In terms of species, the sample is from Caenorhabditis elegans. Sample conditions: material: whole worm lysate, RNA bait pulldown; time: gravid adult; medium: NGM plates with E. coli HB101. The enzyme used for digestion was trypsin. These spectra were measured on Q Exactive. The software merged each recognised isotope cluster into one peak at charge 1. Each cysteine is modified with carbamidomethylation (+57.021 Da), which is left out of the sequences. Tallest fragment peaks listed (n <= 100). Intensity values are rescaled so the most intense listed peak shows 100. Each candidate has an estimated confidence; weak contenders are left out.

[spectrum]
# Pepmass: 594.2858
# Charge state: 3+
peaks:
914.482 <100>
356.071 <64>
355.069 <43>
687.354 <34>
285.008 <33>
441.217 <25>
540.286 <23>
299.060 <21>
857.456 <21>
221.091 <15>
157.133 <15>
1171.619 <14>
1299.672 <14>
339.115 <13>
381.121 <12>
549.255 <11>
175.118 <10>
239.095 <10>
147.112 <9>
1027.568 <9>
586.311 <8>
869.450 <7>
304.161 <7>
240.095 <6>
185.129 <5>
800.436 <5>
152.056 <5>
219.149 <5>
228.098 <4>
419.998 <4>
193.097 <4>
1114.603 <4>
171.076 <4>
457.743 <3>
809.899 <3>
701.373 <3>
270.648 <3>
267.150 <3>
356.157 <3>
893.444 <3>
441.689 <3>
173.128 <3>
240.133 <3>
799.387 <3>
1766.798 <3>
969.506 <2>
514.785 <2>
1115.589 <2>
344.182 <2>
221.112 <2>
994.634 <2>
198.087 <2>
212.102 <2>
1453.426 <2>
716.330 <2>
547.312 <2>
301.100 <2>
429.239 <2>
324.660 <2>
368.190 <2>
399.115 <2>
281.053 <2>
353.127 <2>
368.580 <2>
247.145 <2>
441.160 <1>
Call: YGCTGAGSIGGLFVHER
Match confidence: confident, 99%
Formula: C77H117N23O24S | Matched intensity: 51% | Bonds covered: 14 of 16 | Protein: Kynureninase (kynu-1, Q18026) | Organism: Caenorhabditis elegans | Stretches of unproven order: Y1-G2, G5-A6
Ion assignments: y1 +R at 175.118, y2 +E at 304.161, y3 +H at 441.217, y3++ at 221.112, y4 +V at 540.286, y4++ at 270.648, y5 +F at 687.354, y5++ at 344.182, y6 +L at 800.436, y7 +G at 857.456, y7++ at 429.239, y8 +G at 914.482, y8++ at 457.743, y9 +I at 1027.568, y10 +S at 1114.603, y11 +G at 1171.619, y11++ at 586.311, y13 +GA at 1299.672, b2 +YG at 221.091, b3 +C at 381.121, a2 at 193.097, a3 at 353.127, int(FV-CO) at 219.149, int(FV) at 247.145